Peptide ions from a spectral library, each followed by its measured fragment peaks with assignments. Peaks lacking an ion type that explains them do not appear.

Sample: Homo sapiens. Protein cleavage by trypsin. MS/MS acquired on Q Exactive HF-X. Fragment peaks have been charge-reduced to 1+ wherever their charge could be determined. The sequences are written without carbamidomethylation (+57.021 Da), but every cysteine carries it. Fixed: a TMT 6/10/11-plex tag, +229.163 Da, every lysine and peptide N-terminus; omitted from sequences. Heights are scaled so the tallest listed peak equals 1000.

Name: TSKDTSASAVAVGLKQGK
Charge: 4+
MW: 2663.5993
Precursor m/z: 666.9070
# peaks
230.171 / 1000 [intact tag]; 376.276 / 217 [y1]; 433.298 / 251 [y2]; 561.358 / 246 [y3]; 890.537 / 745 [b4]
918.616 / 178 [y4]; 991.585 / 83 [b5]; 1031.704 / 79 [y5]; 1050.622 / 62 [a6]; 1078.618 / 158 [b6]
1088.722 / 434 [y6]; 1149.655 / 156 [b7]; 1187.791 / 204 [y7]; 1208.691 / 84 [a8]; 1218.674 / 100 [b8-H2O]
1236.687 / 358 [b8]; 1258.827 / 293 [y8]; 1279.728 / 154 [a9]; 1289.711 / 140 [b9-H2O]; 1307.724 / 581 [b9]
1357.897 / 130 [y9]; 1378.798 / 66 [a10]; 1406.793 / 528 [b10]; 1428.934 / 94 [y10]; 1477.830 / 518 [b11]
1515.965 / 136 [y11]; 1576.898 / 119 [b12]; 1633.920 / 117 [b13]; 1775.084 / 198 [y14]; 2104.264 / 85 [b15]
2334.398 / 66 [y17]
Certainty: 0.99

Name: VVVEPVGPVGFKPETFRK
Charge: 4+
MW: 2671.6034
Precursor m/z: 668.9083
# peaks
102.055 / 146 [E immonium]; 120.081 / 39 [F immonium]; 155.082 / 82 [internal GP]; 169.134 / 226 [internal PV-CO]; 171.150 / 40 [internal VV-CO]
197.129 / 85 [internal PV]; 199.145 / 47 [internal VV]; 201.124 / 169 [internal VE-CO]; 229.119 / 47 [internal VE]; 230.171 / 877 [intact tag]
254.151 / 108 [internal PVG]; 301.245 / 122 [a1]; 329.241 / 320 [b1]; 376.277 / 271 [y1]; 400.313 / 40 [a2]
428.308 / 445 [b2]; 499.382 / 36 [a3]; 527.377 / 429 [b3]; 562.358 / 39 [internal GFK]; 628.425 / 89 [a4]
656.420 / 1000 [b4]; 753.474 / 89 [b5]; 780.496 / 132 [y4]; 824.551 / 36 [a6]; 852.542 / 58 [b6]
909.564 / 83 [b7]; 989.565 / 61 [y6-NH3]; 1006.591 / 179 [y6]; 1346.829 / 27 [y7-NH3]; 1363.853 / 76 [y7]
1510.920 / 51 [y8]; 1550.917 / 78 [y9-NH3]; 1567.941 / 350 [y9]; 1804.059 / 124 [y12-NH3]; 1821.084 / 821 [y12]
2017.208 / 231 [y14]; 2128.244 / 27 [y15-H2O]
Certainty: 0.99

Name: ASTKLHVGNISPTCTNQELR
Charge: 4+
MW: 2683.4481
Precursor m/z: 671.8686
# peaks
110.071 / 304 [H immonium]; 112.087 / 16 [R-NH3 immonium]; 133.043 / 33 [C(cam) immonium]; 157.098 / 20 [internal VG]; 158.093 / 26 [y1-NH3]
171.113 / 49 [internal PT-CO]; 175.119 / 154 [y1]; 181.098 / 17 [internal PT-H2O]; 183.113 / 44 [internal IS-H2O]; 185.093 / 16 [internal SP]
199.108 / 32 [internal PT]; 201.124 / 18 [internal IS]; 230.171 / 193 [intact tag]; 237.135 / 15 [internal HV]; 262.086 / 13 [internal TC]
271.141 / 26 [internal VGN]; 288.204 / 107 [y2]; 301.208 / 26 [b1]; 417.247 / 21 [y3]; 471.313 / 17 [b5-H2O^2]
528.278 / 13 [y4-NH3]; 545.306 / 36 [y4]; 642.323 / 29 [y5-NH3]; 659.349 / 67 [y5]; 760.397 / 119 [y6]
818.552 / 24 [a4]; 846.546 / 238 [b4]; 903.405 / 13 [y7-NH3]; 920.427 / 171 [y7]; 931.636 / 153 [a5]
959.631 / 845 [b5]; 1021.475 / 134 [y8]; 1068.695 / 368 [a6]; 1096.690 / 1000 [b6]; 1100.511 / 71 [y9-H2O]
1118.528 / 456 [y9]; 1167.764 / 70 [a7]; 1187.546 / 30 [y10-H2O]; 1195.759 / 219 [b7]; 1205.560 / 115 [y10]
1252.780 / 277 [b8]; 1338.829 / 183 [a9]; 1348.811 / 41 [b9-H2O]; 1366.823 / 958 [b9]; 1451.913 / 196 [a10]
1479.909 / 118 [b10]; 1538.944 / 29 [a11]; 1548.925 / 286 [b11-H2O]; 1566.934 / 103 [b11]; 1663.992 / 18 [b12]
Certainty: 0.99